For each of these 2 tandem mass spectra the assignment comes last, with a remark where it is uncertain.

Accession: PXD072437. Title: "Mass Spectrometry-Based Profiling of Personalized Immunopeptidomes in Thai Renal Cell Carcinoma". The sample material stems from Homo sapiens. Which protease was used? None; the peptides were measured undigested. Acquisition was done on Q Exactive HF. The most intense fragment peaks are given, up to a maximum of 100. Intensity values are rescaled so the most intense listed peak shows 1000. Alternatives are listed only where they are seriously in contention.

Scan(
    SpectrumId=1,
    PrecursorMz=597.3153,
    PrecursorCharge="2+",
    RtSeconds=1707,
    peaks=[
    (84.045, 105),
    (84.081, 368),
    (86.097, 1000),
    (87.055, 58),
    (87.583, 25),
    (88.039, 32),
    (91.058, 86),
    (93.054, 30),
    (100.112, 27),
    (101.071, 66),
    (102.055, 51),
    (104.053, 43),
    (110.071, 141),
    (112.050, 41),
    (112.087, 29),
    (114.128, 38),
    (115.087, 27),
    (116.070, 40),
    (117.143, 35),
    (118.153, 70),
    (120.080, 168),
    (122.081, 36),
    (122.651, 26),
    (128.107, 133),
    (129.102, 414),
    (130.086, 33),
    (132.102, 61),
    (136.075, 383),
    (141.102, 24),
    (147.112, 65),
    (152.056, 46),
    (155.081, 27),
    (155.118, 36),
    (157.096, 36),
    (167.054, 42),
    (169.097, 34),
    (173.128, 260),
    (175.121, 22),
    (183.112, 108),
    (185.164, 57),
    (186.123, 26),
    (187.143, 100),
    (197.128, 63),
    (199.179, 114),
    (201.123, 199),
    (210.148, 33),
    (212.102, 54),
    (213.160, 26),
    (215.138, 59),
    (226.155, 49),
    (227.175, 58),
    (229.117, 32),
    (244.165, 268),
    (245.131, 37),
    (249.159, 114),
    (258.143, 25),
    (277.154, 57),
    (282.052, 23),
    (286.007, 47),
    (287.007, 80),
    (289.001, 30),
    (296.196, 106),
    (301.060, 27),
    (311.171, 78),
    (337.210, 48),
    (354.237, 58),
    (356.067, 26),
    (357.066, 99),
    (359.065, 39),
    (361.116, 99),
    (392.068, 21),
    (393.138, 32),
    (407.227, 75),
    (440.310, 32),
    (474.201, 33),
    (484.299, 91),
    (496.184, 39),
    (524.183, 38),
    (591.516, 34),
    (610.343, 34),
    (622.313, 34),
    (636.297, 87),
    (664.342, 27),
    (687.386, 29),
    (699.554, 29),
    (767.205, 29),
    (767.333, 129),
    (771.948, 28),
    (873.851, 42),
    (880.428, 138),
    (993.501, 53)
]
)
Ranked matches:
* VTILMNDYPK (50%)
* VTIIMNDYPK (50%)
The I/L forms fit the peaks equally well.
Observed mass: 1192.616 Da
Ions assigned (best match): {"immonium K-NH3": 84.081, "immonium L/I": 86.097, "immonium N": 87.055, "immonium D": 88.039, "immonium M": 104.053, "y1-H2O": 129.102, "y1-NH3": 130.086, "immonium Y": 136.075, "y1": 147.112, "a2": 173.128, "b2-H2O": 183.112, "b2": 201.123, "y2-H2O": 226.155, "y2": 244.165, "b3-H2O": 296.196, "int(MND)": 361.116, "int(NDY)": 393.138, "y3": 407.227, "int(LMND)": 474.201, "int(MNDY)": 524.183, "y5": 636.297, "y6": 767.333, "y7": 880.428, "y8": 993.501}

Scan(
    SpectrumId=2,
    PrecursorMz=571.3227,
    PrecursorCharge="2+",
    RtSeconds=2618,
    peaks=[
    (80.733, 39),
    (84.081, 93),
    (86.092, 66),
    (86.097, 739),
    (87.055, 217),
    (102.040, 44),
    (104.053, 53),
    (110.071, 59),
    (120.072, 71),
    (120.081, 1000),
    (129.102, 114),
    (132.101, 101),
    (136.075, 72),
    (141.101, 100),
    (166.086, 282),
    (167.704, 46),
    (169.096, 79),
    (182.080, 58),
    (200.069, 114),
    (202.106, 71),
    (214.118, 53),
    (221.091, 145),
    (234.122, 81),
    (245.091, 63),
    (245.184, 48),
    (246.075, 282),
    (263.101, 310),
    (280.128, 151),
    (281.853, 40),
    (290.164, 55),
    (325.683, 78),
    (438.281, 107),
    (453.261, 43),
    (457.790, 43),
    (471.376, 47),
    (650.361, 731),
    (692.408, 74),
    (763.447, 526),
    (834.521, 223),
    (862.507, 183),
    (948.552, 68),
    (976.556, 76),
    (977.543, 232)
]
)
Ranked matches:
* APIRPDIVNF (95%)
Elemental formula: C53H84N14O14
Bonds covered: 6 of 9
Observed mass: 1140.631 Da
Ions assigned: {"immonium L/I": 86.097, "immonium N": 87.055, "immonium F": 120.081, "a2": 141.101, "y1": 166.086, "b2": 169.096, "int(VN)": 214.118, "y2-NH3": 263.101, "y2": 280.128, "b6 2+": 325.683, "b4": 438.281, "b6": 650.361, "int(PIRPDI)": 692.408, "b7": 763.447, "a8": 834.521, "b8": 862.507, "a9": 948.552, "b9": 976.556}